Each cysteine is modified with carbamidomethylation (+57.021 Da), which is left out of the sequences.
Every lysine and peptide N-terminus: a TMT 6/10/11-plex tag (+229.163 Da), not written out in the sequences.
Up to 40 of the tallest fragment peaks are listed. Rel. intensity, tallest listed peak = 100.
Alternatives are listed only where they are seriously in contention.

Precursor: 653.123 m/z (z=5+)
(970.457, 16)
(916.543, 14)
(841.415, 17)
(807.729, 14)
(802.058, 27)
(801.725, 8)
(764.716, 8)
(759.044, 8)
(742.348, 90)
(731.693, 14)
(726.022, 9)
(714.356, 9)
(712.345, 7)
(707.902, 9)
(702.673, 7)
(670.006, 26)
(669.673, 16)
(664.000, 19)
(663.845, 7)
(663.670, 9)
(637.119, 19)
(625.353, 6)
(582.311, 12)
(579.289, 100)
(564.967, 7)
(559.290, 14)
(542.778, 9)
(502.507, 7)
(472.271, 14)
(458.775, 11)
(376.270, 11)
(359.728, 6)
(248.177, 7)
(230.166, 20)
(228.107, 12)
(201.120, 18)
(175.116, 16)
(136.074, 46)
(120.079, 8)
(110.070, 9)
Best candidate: FSDYVEVADAQDYDRRADKPWTR (99%)
Modifications: only the fixed ones; Theoretical neutral mass: 3260.6256 Da; Intensity explained: 68%; Bonds covered: 11 of 22; From protein: Phosphatase and actin regulator 1 (Phactr1, Q2M3X8); Measured neutral mass: 3260.579 Da; Residues the ladder does not order: F1-D3, A8-D9, A10-D12, Y13-D14, R15-D18, P20-T22
Peak identities:
(970.457, 16) "b6"
(916.543, 14) "y5"
(841.415, 17) "b5"
(807.729, 14) "y18^3"
(802.058, 27) "?"
(801.725, 8) "?"
(764.716, 8) "y17^3"
(759.044, 8) "?"
(742.348, 90) "b4"
(731.693, 14) "y16^3"
(726.022, 9) "?"
(714.356, 9) "a4"
(712.345, 7) "?"
(707.902, 9) "y9^2"
(702.673, 7) "?"
(670.006, 26) "y14^3 iso1"
(669.673, 16) "y14^3"
(664.000, 19) "?"
(663.845, 7) "?"
(663.670, 9) "?"
(637.119, 19) "?"
(625.353, 6) "?"
(582.311, 12) "?"
(579.289, 100) "b3"
(564.967, 7) "y11^3"
(559.290, 14) "y4"
(542.778, 9) "?"
(502.507, 7) "?"
(472.271, 14) "y9^3"
(458.775, 11) "y5^2"
(376.270, 11) "?"
(359.728, 6) "?"
(248.177, 7) "?"
(230.166, 20) "tag ion"
(228.107, 12) "?"
(201.120, 18) "?"
(175.116, 16) "y1"
(136.074, 46) "Imm-Y"
(120.079, 8) "Imm-F"
(110.070, 9) "?"

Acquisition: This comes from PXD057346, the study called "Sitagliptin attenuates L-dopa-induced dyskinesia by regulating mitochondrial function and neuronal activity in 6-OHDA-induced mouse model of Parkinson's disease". The sample is from Mus musculus. Sample details: run type: fraction series; material: striatum; mixed conditions: vehicle + L-dopa and sitagliptin + L-dopa; fraction: fraction 09. Protein cleavage by trypsin. Fragment spectra were generated by HCD and measured on Orbitrap Exploris 240.